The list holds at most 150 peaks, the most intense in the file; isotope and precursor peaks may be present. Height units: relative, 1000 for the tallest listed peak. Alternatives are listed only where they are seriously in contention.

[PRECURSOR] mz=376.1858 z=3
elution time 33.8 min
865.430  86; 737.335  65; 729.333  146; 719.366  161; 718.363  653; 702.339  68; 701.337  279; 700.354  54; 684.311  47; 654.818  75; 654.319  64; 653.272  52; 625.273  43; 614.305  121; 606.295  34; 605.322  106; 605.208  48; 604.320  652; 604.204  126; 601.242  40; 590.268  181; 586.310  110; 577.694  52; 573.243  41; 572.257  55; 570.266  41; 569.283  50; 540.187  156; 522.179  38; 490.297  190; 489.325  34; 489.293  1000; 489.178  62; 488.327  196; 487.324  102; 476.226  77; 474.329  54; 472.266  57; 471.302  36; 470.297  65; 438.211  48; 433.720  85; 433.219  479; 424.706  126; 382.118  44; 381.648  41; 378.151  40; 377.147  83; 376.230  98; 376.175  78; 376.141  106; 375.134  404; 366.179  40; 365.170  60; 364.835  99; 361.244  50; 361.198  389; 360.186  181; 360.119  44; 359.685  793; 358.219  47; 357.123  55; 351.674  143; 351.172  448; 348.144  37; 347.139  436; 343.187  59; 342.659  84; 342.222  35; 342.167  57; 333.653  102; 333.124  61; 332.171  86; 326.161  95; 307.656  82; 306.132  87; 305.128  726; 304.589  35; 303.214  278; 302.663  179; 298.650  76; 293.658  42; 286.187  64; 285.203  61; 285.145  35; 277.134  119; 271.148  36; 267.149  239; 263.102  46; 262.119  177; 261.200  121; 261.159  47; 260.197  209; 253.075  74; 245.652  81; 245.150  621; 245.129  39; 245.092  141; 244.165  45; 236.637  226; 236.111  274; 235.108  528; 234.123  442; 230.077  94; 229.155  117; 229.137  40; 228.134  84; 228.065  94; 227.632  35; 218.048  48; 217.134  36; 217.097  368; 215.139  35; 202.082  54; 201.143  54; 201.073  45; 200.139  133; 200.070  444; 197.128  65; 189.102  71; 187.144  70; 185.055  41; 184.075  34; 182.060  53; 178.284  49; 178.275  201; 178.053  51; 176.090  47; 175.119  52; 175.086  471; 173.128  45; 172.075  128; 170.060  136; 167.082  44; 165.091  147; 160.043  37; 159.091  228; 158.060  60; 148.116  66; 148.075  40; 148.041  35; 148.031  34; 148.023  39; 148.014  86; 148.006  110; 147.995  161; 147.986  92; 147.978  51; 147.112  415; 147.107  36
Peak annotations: 489.293 y3, 359.685 y5(2+), 718.363 y5, 604.320 y4, 245.150 y3(2+), 433.219 y6(2+), 351.172 y5-NH3(2+), 234.123 a2, 147.112 y1, 701.337 y5-NH3, 303.214 y2, 159.091 W immonium, 236.637 y3-NH3(2+), 490.297 y3 13C, 360.186 y5(2+) 13C, 302.663 y4(2+), 262.119 b2, 719.366 y5 13C, 351.674 y5-NH3(2+) 13C, 245.092 b2-NH3, 424.706 y6-NH3(2+), 586.310 y4-H2O, 605.322 y4 13C, 230.077 int ND, 865.430 y6, 433.720 y6(2+) 13C, 377.147 int FND, 245.652 y3(2+) 13C, 702.339 y5-NH3 13C, 286.187 y2-NH3, 285.203 y2-H2O, 343.187 int WR, 472.266 y3-NH3, 572.257 int NDWR, 700.354 y5-H2O, 202.082 int ND-CO, 293.658 y4-H2O(2+), 378.151 int FND 13C
ID: NFFNDWRK
Match confidence: 0.99
Monoisotopic mass: 1125.5356 Da
Precursor mass error: -0.0 ppm
Intensity explained: 44%
Backbone bonds with an ion: 6 of 7
Source protein: DNA topoisomerase I, mitochondrial (TOP1MT, Q969P6)
Species: Homo sapiens

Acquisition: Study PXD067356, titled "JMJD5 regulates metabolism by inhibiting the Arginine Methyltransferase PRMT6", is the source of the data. The study's record names Homo sapiens and Mus musculus. Conditions of this sample: genotype: JMJD5 catalytically dead mutant. The digest was prepared with trypsin. Run on Orbitrap Fusion Lumos, fragmented with HCD.